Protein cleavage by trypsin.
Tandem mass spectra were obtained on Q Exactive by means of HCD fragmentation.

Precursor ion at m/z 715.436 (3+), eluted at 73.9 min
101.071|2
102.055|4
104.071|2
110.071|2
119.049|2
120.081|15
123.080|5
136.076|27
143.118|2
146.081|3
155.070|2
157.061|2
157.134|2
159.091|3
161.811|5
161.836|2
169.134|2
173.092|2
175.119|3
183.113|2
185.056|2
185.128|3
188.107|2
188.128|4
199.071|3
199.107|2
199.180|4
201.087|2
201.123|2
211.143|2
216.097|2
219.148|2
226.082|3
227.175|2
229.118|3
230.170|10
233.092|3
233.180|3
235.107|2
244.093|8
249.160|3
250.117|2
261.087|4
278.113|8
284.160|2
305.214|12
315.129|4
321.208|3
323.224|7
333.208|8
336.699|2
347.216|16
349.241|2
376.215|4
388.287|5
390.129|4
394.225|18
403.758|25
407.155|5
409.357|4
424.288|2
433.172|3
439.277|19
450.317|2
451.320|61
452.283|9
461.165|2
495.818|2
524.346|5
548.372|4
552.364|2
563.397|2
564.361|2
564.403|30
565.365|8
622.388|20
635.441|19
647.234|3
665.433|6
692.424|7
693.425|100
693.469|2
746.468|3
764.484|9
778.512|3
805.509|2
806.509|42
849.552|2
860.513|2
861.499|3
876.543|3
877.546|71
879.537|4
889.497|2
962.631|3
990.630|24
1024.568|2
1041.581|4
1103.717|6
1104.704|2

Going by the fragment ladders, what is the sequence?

Since the precursor at m/z 715.436 has charge 3+, its neutral mass is 2143.286 Da.

The y-ion series, read from the C-terminus, with a start of 19.018 (water plus a proton):
y1 451.320: +432.302 = K(+304.21)
y2 564.403: +113.083 = L/I
y3 635.441: +71.038 = A
y4 764.484: +129.043 = E
y6 1041.581: +277.097 = a gap that fits N + Y (order open)
From the final y ion to the full peptide (MH+): 1102.71 = an unread stretch

b series, read from the N-terminus, beginning at a proton (1.007):
b1 452.283: +451.276 = F with the terminal +304.21
b2 565.365: +113.082 = L/I
b3 622.388: +57.023 = G
b4 693.425: +71.037 = A
b5 806.509: +113.084 = L/I
b6 877.546: +71.037 = A
b7 990.630: +113.084 = L/I
b8 1103.717: +113.087 = L/I

Result: (+304.21)-FLGALALL<277.097>EALK(+304.21), incomplete where a mass is shown. Each L may be isoleucine.

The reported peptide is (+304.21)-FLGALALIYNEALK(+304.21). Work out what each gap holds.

The gap of 277.097 is YN, calculated 277.106.
Whole peptide: calculated 2143.290 Da, measured 2143.286.

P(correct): 99%
Ions assigned:
ion	m/z
immonium E	102.055
immonium F	120.081
immonium Y	136.076
int AL-CO	157.134
int EA-CO	173.092
int AL	185.128
int LI-CO	199.180
int EA	201.087
int NE-CO	216.097
int NE-H2O	226.082
int LI	227.175
int NE	244.093
int YN-CO	250.117
int YN	278.113
intact tag	305.214
int NEA	315.129
int YNE	407.155
a1	424.288
y1	451.320
b1	452.283
y2	564.403
b2	565.365
b3	622.388
y3	635.441
a4	665.433
b4	693.425
y4-H2O	746.468
y4	764.484
a5	778.512
b5	806.509
a6	849.552
y5-H2O	860.513
y5-NH3	861.499
b6	877.546
a7	962.631
b7	990.630
y6-NH3	1024.568
y6	1041.581
b8	1103.717